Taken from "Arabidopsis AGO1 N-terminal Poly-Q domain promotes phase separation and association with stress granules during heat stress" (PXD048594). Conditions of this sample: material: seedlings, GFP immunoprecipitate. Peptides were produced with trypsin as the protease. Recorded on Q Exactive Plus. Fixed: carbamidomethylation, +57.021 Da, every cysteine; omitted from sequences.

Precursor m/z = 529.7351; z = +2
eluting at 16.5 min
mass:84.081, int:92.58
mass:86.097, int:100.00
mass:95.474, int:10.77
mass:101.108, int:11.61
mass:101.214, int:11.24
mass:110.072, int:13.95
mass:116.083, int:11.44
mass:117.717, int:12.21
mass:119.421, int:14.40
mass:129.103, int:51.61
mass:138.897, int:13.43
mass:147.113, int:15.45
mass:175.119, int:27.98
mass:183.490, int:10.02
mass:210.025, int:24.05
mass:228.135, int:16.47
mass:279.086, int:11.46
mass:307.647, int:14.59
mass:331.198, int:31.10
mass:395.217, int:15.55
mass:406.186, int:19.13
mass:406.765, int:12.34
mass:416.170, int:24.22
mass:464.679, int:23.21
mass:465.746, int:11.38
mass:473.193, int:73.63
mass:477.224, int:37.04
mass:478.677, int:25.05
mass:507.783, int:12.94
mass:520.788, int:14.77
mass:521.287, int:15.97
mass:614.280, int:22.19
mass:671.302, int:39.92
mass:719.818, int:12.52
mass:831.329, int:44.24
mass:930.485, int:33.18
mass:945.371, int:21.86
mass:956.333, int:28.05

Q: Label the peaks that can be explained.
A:
| m/z | ion |
|---|---|
| 175.119 | y1 +R |
| 406.186 | y3 +CA |
| 477.224 | y4 +A |
| 614.280 | y5 +H |
| 307.647 | y5++ |
| 671.302 | y6 +G |
| 831.329 | y7 +C |
| 416.170 | y7++ |
| 945.371 | y8 +N |
| 473.193 | y8++ |
| 228.135 | b2 +IN |
| 464.679 | y8-NH3++ |
| 86.097 | imm(L/I) |
| 110.072 | imm(H) |

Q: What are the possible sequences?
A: INCGHACAR - high, 99%